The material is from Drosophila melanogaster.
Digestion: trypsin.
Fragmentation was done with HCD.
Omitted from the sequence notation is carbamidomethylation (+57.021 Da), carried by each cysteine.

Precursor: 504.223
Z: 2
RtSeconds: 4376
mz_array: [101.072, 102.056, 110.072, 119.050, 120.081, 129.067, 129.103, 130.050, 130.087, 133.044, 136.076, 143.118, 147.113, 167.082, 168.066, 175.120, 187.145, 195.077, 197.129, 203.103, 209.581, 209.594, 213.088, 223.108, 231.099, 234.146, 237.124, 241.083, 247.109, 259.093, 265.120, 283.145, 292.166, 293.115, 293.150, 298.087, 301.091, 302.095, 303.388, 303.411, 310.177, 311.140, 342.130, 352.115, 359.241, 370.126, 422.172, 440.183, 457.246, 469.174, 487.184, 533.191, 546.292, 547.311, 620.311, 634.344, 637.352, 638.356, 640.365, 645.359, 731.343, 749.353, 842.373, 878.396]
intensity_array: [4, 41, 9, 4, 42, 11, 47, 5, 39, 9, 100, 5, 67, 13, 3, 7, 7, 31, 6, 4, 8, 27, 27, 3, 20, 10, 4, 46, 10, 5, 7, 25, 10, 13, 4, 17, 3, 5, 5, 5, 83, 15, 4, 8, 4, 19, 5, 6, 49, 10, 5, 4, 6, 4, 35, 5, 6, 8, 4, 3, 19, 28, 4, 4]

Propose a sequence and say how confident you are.
1) EEEYFYK (prob. 99%)

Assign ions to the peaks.
m/z 102.06: a(1)
m/z 120.08: Imm-F
m/z 129.10: y(1)-H2O
m/z 130.09: y(1)-NH3
m/z 136.08: Imm-Y
m/z 147.11: y(1)
m/z 231.10: a(2)
m/z 241.08: b(2)-H2O
m/z 259.09: b(2)
m/z 265.12: internal-EY-CO
m/z 283.15: internal-YF-CO
m/z 292.17: y(2)-H2O
m/z 293.12: internal-EY
m/z 293.15: y(2)-NH3
m/z 310.18: y(2)
m/z 311.14: internal-YF
m/z 370.13: b(3)-H2O
m/z 422.17: internal-EYF-H2O
m/z 440.18: internal-EYF
m/z 457.25: y(3)
m/z 533.19: b(4)-H2O
m/z 620.31: y(4)
m/z 731.34: y(5)-H2O
m/z 749.35: y(5)
m/z 878.40: y(6)

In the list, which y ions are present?
y1, y2, y3, y4, y5 and y6.

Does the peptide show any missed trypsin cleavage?
Missed cleavages: none.

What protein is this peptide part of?
ATP synthase F1 subunit epsilon (CG13551, Q8SYU1), residues 58 to 64 (not unique: other genes encoding it, 1).